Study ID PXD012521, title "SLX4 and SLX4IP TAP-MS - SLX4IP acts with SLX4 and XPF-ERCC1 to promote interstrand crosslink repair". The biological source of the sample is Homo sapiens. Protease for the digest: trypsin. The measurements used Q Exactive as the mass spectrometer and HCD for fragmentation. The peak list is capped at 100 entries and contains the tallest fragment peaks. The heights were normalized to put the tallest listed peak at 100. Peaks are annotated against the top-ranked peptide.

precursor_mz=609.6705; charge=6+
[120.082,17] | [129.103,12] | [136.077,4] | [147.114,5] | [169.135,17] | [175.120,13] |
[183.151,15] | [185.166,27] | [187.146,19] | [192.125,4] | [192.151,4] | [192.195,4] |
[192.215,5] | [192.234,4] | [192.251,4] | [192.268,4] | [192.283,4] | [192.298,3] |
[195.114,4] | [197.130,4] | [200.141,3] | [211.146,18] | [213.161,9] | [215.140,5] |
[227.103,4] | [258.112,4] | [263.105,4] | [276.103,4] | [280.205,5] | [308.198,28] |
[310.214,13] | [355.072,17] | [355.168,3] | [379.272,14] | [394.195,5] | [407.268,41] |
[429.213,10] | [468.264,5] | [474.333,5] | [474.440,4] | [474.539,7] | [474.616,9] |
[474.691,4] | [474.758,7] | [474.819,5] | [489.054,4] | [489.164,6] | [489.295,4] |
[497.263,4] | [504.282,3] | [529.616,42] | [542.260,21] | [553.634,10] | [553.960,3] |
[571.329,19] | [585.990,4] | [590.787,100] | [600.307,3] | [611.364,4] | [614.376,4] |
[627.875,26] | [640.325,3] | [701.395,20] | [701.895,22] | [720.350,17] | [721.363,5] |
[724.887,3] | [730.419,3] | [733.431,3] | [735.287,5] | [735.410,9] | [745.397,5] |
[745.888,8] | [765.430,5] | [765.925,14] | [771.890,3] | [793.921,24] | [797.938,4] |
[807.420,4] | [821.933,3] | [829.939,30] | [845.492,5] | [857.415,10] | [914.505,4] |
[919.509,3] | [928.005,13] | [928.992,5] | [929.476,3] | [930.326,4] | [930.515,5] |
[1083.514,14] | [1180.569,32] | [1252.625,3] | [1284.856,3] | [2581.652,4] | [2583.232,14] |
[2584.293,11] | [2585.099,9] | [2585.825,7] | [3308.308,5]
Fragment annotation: y1 at 175.120; y4 at 504.282; y6 at 720.350; y7 at 857.415; y7++ at 429.213; y9 at 1083.514; y9++ at 542.260; y10 at 1180.569; y10++ at 590.787; y10+++ at 394.195; y11++ at 640.325; y13++ at 745.397; y13+++ at 497.263; y14++ at 793.921; y14+++ at 529.616; b2 at 213.161; b3 at 310.214; b4 at 407.268; a2 at 185.166; a4 at 379.272; internal-PPL at 308.198
Top hit: LVPPLVPQRPAQGLM[Oxidation]QEPVPPLVPPEHSELSER
Confidence in the match: 0.90
Mass error: +9.5 ppm
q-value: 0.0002
Species: Homo sapiens
Measured neutral mass: 3651.979 Da